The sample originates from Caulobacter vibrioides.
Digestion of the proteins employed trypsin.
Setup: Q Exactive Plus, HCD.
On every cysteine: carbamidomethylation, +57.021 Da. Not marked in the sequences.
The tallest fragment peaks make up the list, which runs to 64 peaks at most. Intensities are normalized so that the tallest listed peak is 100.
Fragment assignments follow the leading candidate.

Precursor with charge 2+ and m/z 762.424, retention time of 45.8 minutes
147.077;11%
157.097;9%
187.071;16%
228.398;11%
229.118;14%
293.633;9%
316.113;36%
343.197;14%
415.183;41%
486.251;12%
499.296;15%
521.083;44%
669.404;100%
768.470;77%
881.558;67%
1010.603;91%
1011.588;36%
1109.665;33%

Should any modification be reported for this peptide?
No.

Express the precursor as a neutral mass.
It is 1522.833 Da, since (m/z − 1.00728) × 2 gives that value.

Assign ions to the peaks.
{"147.077": "y1 +Q", "343.197": "y3 +PV", "499.296": "y4 +R", "669.404": "y6 +GI", "768.470": "y7 +V", "881.558": "y8 +I", "1010.603": "y9 +E", "1109.665": "y10 +V", "157.097": "b2 +VG", "415.183": "b4 +EE", "229.118": "y2-NH3", "187.071": "GE internal", "316.113": "GEE internal"}

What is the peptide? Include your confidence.
VGEEVEIVGIRPVQ
Certainty: almost certain